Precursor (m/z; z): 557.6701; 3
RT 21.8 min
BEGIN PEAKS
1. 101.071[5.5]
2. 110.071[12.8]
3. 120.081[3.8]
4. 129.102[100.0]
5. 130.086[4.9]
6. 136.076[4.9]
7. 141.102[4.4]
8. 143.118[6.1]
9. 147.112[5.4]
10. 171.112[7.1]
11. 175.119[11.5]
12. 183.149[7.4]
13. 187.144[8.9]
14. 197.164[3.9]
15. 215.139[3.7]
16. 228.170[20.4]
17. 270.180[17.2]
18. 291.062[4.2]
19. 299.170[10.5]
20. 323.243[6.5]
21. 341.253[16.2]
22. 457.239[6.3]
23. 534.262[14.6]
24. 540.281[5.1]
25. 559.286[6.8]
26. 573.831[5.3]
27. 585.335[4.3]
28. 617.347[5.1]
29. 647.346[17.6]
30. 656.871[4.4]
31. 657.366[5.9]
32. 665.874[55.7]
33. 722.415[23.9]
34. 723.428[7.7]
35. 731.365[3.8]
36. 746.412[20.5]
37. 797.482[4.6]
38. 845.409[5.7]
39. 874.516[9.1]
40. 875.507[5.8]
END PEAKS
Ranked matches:
* VKLPSGSKKVISSANR, 0.99
Modifications: none; Elemental formula: C72H131N23O22; Share of listed intensity explained: 49%; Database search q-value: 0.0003; Source protein: Large ribosomal subunit protein uL2 (RPL8, P62917); Organism: Homo sapiens
Peak identities: 665.874 is y(13)++, 722.415 is y(14)++, 746.412 is y(7)+, 228.170 is b(2)+, 647.346 is y(6)+, 341.253 is b(3)+, 534.262 is y(5)+, 175.119 is y(1)+, 874.516 is y(8)+, 323.243 is b(3)-H2O+, 457.239 is internal-PSGSK, 657.366 is y(13)-NH3++, 573.831 is y(11)++, 617.347 is y(12)++, 797.482 is b(8)+, 656.871 is y(13)-H2O++, 585.335 is internal-PSGSKK

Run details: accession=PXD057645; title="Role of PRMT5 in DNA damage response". The sample material stems from Homo sapiens. Proteins were subjected to digestion with trypsin. Run on Orbitrap Exploris 240, fragmented with HCD.